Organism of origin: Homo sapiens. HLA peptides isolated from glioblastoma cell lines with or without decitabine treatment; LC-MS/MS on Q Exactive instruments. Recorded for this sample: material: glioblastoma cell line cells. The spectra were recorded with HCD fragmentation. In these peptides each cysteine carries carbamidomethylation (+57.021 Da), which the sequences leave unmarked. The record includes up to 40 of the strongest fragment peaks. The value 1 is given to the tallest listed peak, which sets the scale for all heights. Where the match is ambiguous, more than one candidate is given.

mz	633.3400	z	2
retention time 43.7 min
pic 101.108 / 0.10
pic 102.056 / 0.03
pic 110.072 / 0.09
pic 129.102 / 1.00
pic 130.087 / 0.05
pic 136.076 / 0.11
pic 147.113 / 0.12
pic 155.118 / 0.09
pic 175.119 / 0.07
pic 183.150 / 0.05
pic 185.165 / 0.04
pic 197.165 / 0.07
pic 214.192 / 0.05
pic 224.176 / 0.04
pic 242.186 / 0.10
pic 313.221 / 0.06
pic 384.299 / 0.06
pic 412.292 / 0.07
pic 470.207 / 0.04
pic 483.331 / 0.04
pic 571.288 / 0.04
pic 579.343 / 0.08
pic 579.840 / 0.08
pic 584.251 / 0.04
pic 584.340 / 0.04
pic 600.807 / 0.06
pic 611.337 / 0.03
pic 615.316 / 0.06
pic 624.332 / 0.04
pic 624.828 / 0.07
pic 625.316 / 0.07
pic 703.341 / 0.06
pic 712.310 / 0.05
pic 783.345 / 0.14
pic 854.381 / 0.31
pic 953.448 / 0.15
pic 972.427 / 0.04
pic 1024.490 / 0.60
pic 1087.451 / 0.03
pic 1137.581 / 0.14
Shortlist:
  KIAVAAQNCYK, probability 0.99
Elemental formula: C55H92N16O16S
Theoretical neutral mass: 1264.6598 Da
Explained intensity: 77%
Backbone bonds with an ion: 9 of 10
Protein match: Triosephosphate isomerase (TPI1, P60174)
Protein positions: 59-69
Order not fixed by the main ion series: C9-Y10
Ions assigned: y1-H2O+ at 129.102, y9+ at 1024.490, y7+ at 854.381, y8+ at 953.448, y10+ at 1137.581, y6+ at 783.345, y1+ at 147.113, Y immonium at 136.076, b2+ at 242.186, a1+ at 101.108, precursor-NH3++ at 624.828, b4+ at 412.292, b3+ at 313.221, a4+ at 384.299, y5+ at 712.310, a2+ at 214.192, y1-NH3+ at 130.087, b5+ at 483.331, y4+ at 584.251, precursor-H2O++ at 624.332, b2-H2O+ at 224.176, y3+ at 470.207